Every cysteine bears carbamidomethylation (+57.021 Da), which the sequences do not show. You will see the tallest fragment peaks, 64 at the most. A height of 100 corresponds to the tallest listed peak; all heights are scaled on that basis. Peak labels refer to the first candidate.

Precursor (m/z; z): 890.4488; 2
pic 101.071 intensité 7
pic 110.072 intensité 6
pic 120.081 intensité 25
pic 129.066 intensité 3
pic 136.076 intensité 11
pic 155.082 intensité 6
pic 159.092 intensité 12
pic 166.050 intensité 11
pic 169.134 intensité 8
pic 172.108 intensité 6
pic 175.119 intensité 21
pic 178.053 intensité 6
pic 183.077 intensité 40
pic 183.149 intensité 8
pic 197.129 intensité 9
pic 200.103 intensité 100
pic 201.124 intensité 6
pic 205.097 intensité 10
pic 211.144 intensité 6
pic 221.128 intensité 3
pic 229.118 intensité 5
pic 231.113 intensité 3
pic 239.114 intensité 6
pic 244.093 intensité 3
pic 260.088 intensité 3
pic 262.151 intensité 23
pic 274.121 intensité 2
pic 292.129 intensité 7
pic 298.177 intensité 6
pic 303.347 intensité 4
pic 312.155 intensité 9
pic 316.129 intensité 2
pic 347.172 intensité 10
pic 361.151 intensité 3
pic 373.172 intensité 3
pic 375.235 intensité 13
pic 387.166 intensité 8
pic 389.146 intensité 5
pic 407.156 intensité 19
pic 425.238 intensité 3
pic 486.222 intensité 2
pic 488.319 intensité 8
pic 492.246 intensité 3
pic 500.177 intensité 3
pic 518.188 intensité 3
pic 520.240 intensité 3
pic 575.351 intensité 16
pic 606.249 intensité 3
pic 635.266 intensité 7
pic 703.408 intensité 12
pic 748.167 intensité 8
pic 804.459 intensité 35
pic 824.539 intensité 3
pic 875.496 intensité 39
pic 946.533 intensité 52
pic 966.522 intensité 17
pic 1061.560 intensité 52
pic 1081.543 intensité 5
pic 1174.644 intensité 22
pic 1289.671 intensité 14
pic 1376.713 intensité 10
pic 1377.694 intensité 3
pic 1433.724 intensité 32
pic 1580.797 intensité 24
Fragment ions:
175.119: y1 +R
262.151: y2 +S
375.235: y3 +L
488.319: y4 +L
575.351: y5 +S
703.408: y6 +Q
804.459: y7 +T
875.496: y8 +A
946.533: y9 +A
1061.560: y10 +D
1174.644: y11 +L
1289.671: y12 +D
1376.713: y13 +S
1433.724: y14 +G
1580.797: y15 +F
200.103: b2 +AQ
347.172: b3 +F
606.249: b6 +GSD
183.077: b2-NH3
387.166: b4-NH3
172.108: a2
201.124: int(SL)
205.097: int(FG)
229.118: int(DL)
260.088: int(GSD)
274.121: int(FGS-H2O)
292.129: int(FGS)
373.172: int(GSDL)
407.156: int(FGSD)
101.071: Imm-Q
120.081: Imm-F
Assignment: AQFGSDLDAATQSLLSR
How sure: 99%
Chemical formula: C75H122N22O28; Mass error: +1.8 ppm; Matched intensity: 77%; Cleavages seen: 15 of 16; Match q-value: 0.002; Observed mass: 1778.883 Da; Cleavage: one end was not made by the enzyme; Order taken from the database: A1-Q2

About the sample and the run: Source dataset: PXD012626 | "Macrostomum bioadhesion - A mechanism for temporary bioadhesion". The sample was taken from Macrostomum lignano. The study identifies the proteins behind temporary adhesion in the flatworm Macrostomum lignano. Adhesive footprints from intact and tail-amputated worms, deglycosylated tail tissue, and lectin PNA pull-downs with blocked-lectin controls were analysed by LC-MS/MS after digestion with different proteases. Recorded for this sample: strain: DV1; material: tail tissue; extract: deglycosylated. Digestion was done with trypsin. Instrument: Q Exactive, HCD.